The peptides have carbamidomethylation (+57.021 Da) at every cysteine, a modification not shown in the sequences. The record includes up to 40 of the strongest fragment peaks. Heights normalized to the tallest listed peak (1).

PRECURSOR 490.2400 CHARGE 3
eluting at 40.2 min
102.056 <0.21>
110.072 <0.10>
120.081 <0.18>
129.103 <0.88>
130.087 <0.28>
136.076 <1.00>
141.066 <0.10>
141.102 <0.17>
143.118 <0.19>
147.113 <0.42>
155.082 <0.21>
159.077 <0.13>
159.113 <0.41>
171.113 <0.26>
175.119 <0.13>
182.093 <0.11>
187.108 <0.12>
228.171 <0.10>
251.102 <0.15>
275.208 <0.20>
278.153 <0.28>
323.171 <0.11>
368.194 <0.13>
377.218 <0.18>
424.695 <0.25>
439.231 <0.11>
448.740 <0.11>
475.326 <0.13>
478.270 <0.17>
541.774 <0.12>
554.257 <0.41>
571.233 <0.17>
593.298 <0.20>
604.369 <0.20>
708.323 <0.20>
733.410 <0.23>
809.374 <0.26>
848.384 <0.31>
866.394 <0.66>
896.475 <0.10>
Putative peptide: QASVADYEETVKK via the M+1 peak
Conf.: probable
Other candidates: -
Mods: none
Chemical formula: C63H102N16O24
Cleavages seen: 7 of 12
Source protein: Alpha-aminoadipic semialdehyde dehydrogenase (ALDH7A1, P49419)
Residues: 82-94
Neutral mass: 1467.698 Da (M+1 peak)
Order taken from the database: Q1-V4, A5-D6, T10-V11
Labelled peaks: 147.11 [y1], 275.21 [y2], 475.33 [y4], 604.37 [y5], 733.41 [y6], 896.48 [y7], 448.74 [y7^2], 541.77 [y9^2], 129.10 [y1-H2O], 130.09 [y1-NH3], 182.09 [b2-H2O], 368.19 [b4-H2O], 439.23 [b5-H2O], 554.26 [b6-H2O], 102.06 [imm(E)], 136.08 [imm(Y)]

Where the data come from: Sample: Homo sapiens. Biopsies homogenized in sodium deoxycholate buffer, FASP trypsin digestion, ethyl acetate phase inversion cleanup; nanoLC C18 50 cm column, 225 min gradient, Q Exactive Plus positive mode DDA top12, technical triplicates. Sample conditions: material: colon mucosa biopsy (sigmoid); clinical group: healthy control; method: nanoLC C18, Q Exactive Plus, positive DDA, label-free. The digestion used trypsin. Fragmentation: HCD.